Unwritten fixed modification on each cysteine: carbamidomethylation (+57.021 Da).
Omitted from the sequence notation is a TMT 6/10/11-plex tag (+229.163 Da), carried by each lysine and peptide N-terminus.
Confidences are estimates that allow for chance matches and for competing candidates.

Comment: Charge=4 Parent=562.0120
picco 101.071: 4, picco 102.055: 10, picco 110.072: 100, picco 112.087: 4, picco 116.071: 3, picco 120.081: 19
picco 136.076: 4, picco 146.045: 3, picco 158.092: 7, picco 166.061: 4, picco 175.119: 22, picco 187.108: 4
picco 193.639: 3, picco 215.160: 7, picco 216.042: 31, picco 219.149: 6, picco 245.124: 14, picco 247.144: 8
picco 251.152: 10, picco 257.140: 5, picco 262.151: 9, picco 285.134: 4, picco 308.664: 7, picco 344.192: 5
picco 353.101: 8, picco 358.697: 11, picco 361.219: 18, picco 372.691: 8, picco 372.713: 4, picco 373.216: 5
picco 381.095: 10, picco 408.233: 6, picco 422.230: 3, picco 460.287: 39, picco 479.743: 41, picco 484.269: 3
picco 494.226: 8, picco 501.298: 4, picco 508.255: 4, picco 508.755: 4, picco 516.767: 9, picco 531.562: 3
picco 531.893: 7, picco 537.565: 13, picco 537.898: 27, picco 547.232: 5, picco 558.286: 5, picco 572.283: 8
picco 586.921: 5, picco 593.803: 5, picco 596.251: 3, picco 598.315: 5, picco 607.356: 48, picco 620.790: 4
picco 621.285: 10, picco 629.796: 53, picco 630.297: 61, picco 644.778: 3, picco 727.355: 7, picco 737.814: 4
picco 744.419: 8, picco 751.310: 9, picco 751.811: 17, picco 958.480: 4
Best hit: RDNEVDGQDY[Phospho]HFVVSR
Confidence: 99%
Modifications: phosphorylation on Y10; Molecular formula: C90[13C]4H143N27[15N]O34P; Theoretical neutral mass: 2244.0164 Da; Matched intensity: 81%; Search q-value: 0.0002; Source protein: Disks large homolog 3 (DLG3, Q92796); Measured neutral mass: 2244.019 Da
Labelled peaks: 101.07 immonium Q, 102.06 immonium E, 110.07 immonium H, 112.09 immonium R-NH3, 120.08 immonium F, 136.08 immonium Y, 158.09 y1-NH3+, 175.12 y1+, 187.11 internal-VS, 193.64 b1++, 216.04 immonium Y(ph), 219.15 internal-FV-CO, 245.12 y2-NH3+, 247.14 internal-FV, 251.15 b2++, 257.14 internal-HF-CO, 262.15 y2+, 285.13 internal-HF, 344.19 y3-NH3+, 353.10 internal-Y[Phospho]H-CO, 361.22 y3+, 372.69 b4++, 372.71 y6++, 381.10 internal-Y[Phospho]H, 422.23 b5++, 460.29 y4+, 479.74 b6++, 484.27 b2-NH3+, 494.23 y7++, 501.30 b2+, 508.26 b7++, 508.76 b7++ M+1, 572.28 b8++, 598.32 b3-NH3+, 607.36 y5+, 620.79 b9-H2O++, 621.29 b9-NH3++, 629.80 b9++, 630.30 b9++ M+1, 727.36 b4-NH3+, 744.42 y6+, 751.31 b10++, 958.48 b6+

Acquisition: The sample is from Homo sapiens. The sample: material: epithelial cells; health: HER2-positive breast cancer; extract: phosphotyrosine immunoprecipitation and IMAC phosphopeptide enrichment. Protein digestion was performed with trypsin. Spectra were acquired by HCD fragmentation; the instrument was Q Exactive.